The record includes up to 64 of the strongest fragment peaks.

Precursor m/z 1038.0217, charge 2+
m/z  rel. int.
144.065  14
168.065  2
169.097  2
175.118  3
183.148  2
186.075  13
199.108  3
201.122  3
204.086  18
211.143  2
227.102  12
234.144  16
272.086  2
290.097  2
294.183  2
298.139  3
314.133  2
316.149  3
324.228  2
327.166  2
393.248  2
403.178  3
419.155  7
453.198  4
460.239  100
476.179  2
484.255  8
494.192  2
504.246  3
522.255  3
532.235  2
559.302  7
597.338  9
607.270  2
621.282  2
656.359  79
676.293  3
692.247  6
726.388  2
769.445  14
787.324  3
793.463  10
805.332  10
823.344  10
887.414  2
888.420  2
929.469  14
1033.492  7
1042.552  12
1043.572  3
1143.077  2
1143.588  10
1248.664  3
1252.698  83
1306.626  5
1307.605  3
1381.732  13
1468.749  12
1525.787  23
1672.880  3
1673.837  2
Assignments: y2 234.14, y4 460.24, y5 559.30, y6 656.36, y7 769.45, y8 929.47, y9 1042.55, y11 1252.70, y12 1381.73, y13 1468.75, y14 1525.79, y15 1672.88, b2 201.12, b3 316.15, b4 403.18, b6 607.27, b8 823.34, b10 1033.49, b3-H2O 298.14, b5-H2O 532.24, b7-H2O 676.29, b8-H2O 805.33, int. PI-CO 183.15, int. EP-CO 199.11, int. PI 211.14, int. EP 227.10, int. SDS-H2O 272.09, int. SDS 290.10, int. SEP 314.13, int. PIL 324.23, int. PILC(cam) 484.26, int. PILC(cam)I 597.34
Leading candidate: ISDSFGSEPILC(cam)IPVPESK
Estimated confidence: firm, 99%
Other candidates: none
Mods: carbamidomethylation on C12; Calculated mass: 2074.0293 Da; Mass error: -0.2 ppm; Share of listed intensity explained: 78%

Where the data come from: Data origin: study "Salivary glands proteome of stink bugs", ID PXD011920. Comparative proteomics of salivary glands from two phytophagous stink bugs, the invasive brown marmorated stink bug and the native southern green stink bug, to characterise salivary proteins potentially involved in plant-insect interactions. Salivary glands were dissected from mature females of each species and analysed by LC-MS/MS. Sample conditions: material: salivary glands (mature females); extract: soluble protein, trypsin digest. The peptides come from proteins digested with trypsin. The instrument used was Q Exactive Plus.